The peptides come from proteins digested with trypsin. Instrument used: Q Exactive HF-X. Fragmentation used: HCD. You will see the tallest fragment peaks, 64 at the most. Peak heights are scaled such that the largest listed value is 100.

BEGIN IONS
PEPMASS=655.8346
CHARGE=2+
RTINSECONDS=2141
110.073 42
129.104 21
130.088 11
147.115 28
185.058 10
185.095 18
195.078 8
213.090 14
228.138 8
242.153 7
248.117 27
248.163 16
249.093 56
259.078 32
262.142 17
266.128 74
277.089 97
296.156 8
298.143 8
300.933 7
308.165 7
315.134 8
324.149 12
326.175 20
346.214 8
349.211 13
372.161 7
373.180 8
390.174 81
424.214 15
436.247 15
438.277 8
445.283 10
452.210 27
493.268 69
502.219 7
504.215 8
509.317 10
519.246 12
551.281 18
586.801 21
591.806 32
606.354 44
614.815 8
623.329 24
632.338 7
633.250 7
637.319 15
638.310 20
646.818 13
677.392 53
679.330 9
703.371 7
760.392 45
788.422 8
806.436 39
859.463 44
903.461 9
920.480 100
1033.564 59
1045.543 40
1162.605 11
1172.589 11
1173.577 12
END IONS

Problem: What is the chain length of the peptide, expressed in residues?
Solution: Number of residues: 12.

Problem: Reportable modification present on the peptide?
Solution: Nope.

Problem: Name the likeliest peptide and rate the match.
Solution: GAHWVGAIQEDK
Est. probability: 0.99

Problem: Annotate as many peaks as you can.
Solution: immonium H 110.073; y1-H2O 129.104; y1-NH3 130.088; y1 147.115; internal VGA 228.138; internal GAI 242.153; b3-H2O 248.117; y2 262.142; b3 266.128; y3-H2O 373.180; a4 424.214; b4 452.210; y4-NH3 502.219; y4 519.246; b5 551.281; y10 2+ 591.806; y5 632.338; y6 703.371; y7 760.392; y8 859.463; b9-NH3 903.461; b9 920.480; y9 1045.543

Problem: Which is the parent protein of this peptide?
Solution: Galactokinase (galK, A0ABM9V9T6, Leuconostoc gasicomitatum), residues 385 to 396 (not unique: other genes encoding it, 1).

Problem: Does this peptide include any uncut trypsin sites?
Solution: Zero missed sites.